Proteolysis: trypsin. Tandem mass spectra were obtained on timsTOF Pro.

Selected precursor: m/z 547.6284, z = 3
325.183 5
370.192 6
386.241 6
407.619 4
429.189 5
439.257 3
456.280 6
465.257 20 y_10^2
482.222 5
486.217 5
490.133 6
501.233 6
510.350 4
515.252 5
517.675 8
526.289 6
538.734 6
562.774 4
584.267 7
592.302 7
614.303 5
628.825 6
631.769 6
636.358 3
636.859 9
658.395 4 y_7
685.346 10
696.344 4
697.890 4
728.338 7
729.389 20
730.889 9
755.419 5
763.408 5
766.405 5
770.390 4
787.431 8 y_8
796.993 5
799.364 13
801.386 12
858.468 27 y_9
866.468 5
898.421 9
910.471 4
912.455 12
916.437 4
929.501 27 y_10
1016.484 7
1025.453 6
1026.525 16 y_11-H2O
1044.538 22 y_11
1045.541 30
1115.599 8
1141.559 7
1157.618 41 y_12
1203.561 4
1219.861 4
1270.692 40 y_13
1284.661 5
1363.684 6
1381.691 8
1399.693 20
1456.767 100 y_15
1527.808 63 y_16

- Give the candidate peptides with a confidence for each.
  LAGEILDAAEGRGAAVK (confident, 99%)

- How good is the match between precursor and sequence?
  Theory gives m/z 547.6371; the error is then -15.8 ppm.

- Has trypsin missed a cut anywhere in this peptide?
  1, on the C-terminal side of R12.